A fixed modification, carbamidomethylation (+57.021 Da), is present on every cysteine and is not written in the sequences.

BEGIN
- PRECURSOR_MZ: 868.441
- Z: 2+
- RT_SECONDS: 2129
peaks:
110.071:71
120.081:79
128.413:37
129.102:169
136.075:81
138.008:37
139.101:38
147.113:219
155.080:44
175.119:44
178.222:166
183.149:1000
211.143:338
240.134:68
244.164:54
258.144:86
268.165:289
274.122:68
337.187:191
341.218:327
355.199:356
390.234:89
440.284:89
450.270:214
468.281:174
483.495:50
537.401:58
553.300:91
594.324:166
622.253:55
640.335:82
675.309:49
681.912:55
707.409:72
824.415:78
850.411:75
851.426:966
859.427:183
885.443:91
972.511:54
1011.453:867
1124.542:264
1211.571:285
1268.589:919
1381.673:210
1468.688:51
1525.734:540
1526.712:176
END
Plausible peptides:
#1 PIGSLGSICPNSYGSVK (prob. 99%)
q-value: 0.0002; Neutral mass: 1734.867 Da; Termini: one end was not made by the enzyme; Residues the ladder does not order: P1-I2, P10-N11, G14-V16
Labelled peaks: 183.149: a_2; 851.426: y_8; 1268.589: y_12; 1011.453: y_9; 1525.734: y_15; 355.199: b_4; 211.143: b_2; 268.165: b_3; 1211.571: y_11; 1124.542: y_10; 147.113: y_1; 450.270: b_5-H2O; 1381.673: y_13; 337.187: b_4-H2O; 859.427: parent-H2O^2+; 1526.712: y_15 iso1; 468.281: b_5; 129.102: y_1-H2O; 594.324: b_7-H2O; 553.300: y_5; 885.443: b_9; 440.284: a_5; 390.234: y_4; 258.144: internal IGS; 640.335: y_6; 136.075: immonium Y; 707.409: b_8-H2O; 240.134: internal IGS-H2O; 274.122: internal IC; 1468.688: y_14

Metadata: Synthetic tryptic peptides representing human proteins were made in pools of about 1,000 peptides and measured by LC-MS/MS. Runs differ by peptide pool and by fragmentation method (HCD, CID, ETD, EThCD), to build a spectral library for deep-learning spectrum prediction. Conditions of this sample: run type: standard; material: synthetic tryptic peptide pool. Tandem mass spectra were obtained on Orbitrap Fusion ETD by means of HCD fragmentation. Material: synthetic peptides.